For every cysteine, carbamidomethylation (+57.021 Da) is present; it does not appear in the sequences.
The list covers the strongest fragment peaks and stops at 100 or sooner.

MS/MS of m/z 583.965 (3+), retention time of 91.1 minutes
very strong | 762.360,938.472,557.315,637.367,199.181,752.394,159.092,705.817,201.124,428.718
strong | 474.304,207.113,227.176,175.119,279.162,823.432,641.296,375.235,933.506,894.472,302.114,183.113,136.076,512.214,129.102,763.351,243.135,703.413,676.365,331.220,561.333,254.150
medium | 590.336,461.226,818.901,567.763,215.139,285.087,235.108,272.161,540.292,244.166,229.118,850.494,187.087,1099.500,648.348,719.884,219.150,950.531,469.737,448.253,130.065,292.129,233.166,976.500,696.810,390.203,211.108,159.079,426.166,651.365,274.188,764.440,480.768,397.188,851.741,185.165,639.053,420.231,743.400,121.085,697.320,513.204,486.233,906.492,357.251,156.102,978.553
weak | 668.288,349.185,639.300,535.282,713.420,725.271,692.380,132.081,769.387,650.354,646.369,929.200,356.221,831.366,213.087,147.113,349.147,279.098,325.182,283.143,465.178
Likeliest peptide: LLIEFYDSPDPERR (confidence 99%)
Mods: none
Calculated monoisotopic mass: 1748.8733 Da
Cleavages seen: 10 of 13
Protein: 1-acyl-sn-glycerol-3-phosphate acyltransferase epsilon (Agpat5, Q9D1E8)
Measured neutral mass: 1748.873 Da
Order not shown by the fragments: S8-D10, P11-E12
Assignments: 136.076 imm Y, 175.119 y1, 199.181 a2, 227.176 b2, 279.162 y4++, 331.220 y2, 356.221 int LIE, 390.203 int IEF, 426.166 int FYD, 428.718 y7++, 486.233 y8++, 540.292 y4-NH3, 557.315 y4, 567.763 y9++, 641.296 y10++, 696.810 y11-H2O++, 705.817 y11++, 762.360 y12++, 818.901 y13++

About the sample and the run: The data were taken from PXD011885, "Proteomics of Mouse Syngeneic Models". The sample originates from Mus musculus. Sample conditions: strain: MC38; tumor type: colorectal cancer; extract: membrane-enriched fraction. enzyme=trypsin. Instrument used: Q Exactive. Fragmentation used: HCD.